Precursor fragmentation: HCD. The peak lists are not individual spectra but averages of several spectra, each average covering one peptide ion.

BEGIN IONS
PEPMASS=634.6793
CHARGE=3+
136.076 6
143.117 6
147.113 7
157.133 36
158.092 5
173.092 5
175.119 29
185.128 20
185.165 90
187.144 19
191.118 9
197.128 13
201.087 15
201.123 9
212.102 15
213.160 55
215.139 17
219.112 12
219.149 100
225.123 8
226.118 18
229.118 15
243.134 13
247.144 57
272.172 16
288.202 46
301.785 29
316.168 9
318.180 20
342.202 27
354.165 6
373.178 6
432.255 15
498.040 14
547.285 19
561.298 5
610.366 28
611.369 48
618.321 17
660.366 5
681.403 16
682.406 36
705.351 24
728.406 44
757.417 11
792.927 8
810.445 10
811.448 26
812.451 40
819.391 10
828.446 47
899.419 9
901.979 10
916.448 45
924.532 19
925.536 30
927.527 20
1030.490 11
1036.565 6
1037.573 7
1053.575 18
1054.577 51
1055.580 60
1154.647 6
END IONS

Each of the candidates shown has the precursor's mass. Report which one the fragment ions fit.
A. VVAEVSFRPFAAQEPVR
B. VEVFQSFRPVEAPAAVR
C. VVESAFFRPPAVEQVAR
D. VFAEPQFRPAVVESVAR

Chosen: D (VFAEPQFRPAVVESVAR).

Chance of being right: 99%
Assignments: y1 at 175.119, y4 at 432.255, y5 at 561.298, y6 at 660.366, y9 at 927.527, y13^2 at 728.406, y14^2 at 792.927, y15^2 at 828.446, y16^2 at 901.979, b2 at 247.144, b3 at 318.180, y1-NH3 at 158.092, a2 at 219.149